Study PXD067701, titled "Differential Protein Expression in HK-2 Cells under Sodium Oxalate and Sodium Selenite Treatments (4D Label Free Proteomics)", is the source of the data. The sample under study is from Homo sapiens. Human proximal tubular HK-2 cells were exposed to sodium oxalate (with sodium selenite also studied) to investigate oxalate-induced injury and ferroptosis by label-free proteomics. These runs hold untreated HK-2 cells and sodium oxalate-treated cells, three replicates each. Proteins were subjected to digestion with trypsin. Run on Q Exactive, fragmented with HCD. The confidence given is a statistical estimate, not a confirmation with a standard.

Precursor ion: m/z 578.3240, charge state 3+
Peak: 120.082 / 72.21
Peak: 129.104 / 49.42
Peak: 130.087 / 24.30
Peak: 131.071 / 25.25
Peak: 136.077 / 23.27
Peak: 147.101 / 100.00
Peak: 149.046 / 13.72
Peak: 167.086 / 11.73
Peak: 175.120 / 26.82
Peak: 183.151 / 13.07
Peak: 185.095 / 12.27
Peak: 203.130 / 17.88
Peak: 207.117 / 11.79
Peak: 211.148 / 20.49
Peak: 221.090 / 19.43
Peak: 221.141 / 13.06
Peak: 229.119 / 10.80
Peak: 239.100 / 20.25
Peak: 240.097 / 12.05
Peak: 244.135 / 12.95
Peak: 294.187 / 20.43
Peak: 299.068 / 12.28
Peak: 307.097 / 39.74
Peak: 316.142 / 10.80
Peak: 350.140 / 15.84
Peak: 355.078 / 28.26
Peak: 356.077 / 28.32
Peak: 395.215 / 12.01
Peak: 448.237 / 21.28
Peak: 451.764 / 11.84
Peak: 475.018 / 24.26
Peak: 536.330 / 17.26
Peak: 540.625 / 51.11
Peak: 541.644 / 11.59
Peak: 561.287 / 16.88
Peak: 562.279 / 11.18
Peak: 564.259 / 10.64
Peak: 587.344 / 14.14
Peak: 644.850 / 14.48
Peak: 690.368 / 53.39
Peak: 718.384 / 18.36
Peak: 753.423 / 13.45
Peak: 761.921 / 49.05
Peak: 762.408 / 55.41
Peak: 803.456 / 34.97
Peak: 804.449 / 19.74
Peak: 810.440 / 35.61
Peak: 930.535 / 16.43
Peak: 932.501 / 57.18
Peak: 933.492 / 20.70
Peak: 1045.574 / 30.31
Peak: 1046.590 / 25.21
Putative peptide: LPSFDKLELLEC(+57.02)IR
Confidence in the match: 99%
Mods: carbamidomethylation on C12; Molecular formula: C78H129N19O23S; Calculated monoisotopic mass: 1731.9229 Da; Precursor error: +15.7 ppm; Matched intensity: 40%; Backbone bonds with an ion: 11 of 13; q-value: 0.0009; Peptide ends: one end was not made by the enzyme
Marked peaks: y1 at 175.12; y3 at 448.24; y5 at 690.37; y6 at 803.46; y7 at 932.50; y8 at 1045.57; y9^2 at 587.34; y10^2 at 644.85; y11^2 at 718.38; y12^2 at 761.92; y13^2 at 810.44; y13^3 at 540.63; b2 at 211.15; a2 at 183.15; internal-SFD at 350.14; immonium F at 120.08